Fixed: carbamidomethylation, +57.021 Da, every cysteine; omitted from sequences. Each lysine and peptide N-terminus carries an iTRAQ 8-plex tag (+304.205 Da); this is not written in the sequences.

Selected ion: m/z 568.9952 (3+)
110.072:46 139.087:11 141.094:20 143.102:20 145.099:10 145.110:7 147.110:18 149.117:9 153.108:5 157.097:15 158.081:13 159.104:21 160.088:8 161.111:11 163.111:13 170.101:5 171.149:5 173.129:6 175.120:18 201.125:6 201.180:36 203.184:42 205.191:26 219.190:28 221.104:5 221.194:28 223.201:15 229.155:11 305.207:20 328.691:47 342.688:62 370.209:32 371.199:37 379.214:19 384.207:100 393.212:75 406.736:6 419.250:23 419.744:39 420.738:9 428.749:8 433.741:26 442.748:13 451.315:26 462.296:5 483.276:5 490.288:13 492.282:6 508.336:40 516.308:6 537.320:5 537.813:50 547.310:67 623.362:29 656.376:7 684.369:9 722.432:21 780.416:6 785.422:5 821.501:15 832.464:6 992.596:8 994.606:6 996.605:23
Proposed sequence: NAGHTVVVDGK
Estimated probability: 0.99
Error: -8.3 ppm
Matched intensity: 44%
Bond coverage: 10 of 10
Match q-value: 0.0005
Order not fixed by the main ion series: none
Matched peaks: imm H at 110.072 | b4 2+ at 342.688 | b5-H2O 2+ at 384.207 | b5 2+ at 393.212 | b1 at 419.250 | b6-H2O 2+ at 433.741 | b6 2+ at 442.748 | y1 at 451.315 | a2 at 462.296 | b7-H2O 2+ at 483.276 | b2 at 490.288 | b7 2+ at 492.282 | y2 at 508.336 | b3 at 547.310 | y3 at 623.362 | a4 at 656.376 | b4 at 684.369 | y4 at 722.432 | b5 at 785.422 | y5 at 821.501

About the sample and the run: Material from Sus scrofa domesticus was analysed. Experimental condition: run type: fraction series; strain: Duroc x Landrace x Large White crossbred; material: longissimus dorsi skeletal muscle; multiplexed diets: control (1.31% lysine), lysine deficiency (0.83% lysine), lysine rescue, pooled reference; fraction: 10. For digestion, trypsin was used. Fragment spectra were generated by HCD and measured on Orbitrap Fusion.